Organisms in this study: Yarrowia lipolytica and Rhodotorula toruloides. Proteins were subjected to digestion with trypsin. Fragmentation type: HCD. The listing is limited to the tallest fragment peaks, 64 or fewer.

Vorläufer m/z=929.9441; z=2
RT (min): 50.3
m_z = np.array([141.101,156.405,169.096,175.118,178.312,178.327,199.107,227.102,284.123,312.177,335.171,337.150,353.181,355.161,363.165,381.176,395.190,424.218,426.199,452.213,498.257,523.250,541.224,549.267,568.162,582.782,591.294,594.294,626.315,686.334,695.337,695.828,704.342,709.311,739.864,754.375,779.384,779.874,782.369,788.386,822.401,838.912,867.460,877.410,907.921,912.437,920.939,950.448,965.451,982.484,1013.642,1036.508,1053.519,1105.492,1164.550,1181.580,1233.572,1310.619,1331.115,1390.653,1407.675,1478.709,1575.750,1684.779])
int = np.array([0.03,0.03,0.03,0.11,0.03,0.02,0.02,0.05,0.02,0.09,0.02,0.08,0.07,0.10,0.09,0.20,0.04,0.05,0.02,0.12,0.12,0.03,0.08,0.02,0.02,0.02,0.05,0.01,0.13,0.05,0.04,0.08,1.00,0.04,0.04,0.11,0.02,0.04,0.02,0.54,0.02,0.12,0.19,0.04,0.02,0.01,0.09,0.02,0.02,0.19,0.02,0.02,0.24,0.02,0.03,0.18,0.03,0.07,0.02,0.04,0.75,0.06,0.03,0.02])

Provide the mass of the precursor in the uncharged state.
Mass (neutral) 1857.874 Da, computed as (m/z − 1.00728) × 2.

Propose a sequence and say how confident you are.
(pyro)-QATPAPEQADLQQWHR
Assignment confidence: confident

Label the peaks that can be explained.
141.101: internal PA-CO, 169.096: internal PA, 175.118: y1, 199.107: internal TP, 227.102: internal PE, 284.123: b3, 312.177: y2, 337.150: internal PEQ-H2O, 353.181: a4, 355.161: internal PEQ, 363.165: b4-H2O, 381.176: b4, 395.190: internal PAPE, 424.218: a5, 426.199: internal APEQ, 452.213: b5, 498.257: y3, 523.250: internal PAPEQ, 541.224: internal PEQAD, 549.267: b6, 582.782: y9-NH3²⁺, 591.294: y9²⁺, 626.315: y4, 695.337: y11-H2O²⁺, 695.828: y11-NH3²⁺, 704.342: y11²⁺, 739.864: y12²⁺, 754.375: y5, 779.384: y13-H2O²⁺, 779.874: y13-NH3²⁺, 788.386: y13²⁺, 838.912: y14²⁺, 867.460: y6, 877.410: b9, 920.939: precursor-H2O²⁺, 965.451: y7-NH3, 982.484: y7, 1053.519: y8, 1164.550: y9-NH3, 1181.580: y9, 1233.572: b12, 1310.619: y10, 1390.653: y11-NH3, 1407.675: y11, 1478.709: y12, 1684.779: b15

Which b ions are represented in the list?
b3, b4, b5, b6, b9, b12 and b15.

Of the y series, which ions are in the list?
y1, y2, y3, y4, y5, y6, y7, y8, y9, y10, y11, y12, y13 and y14.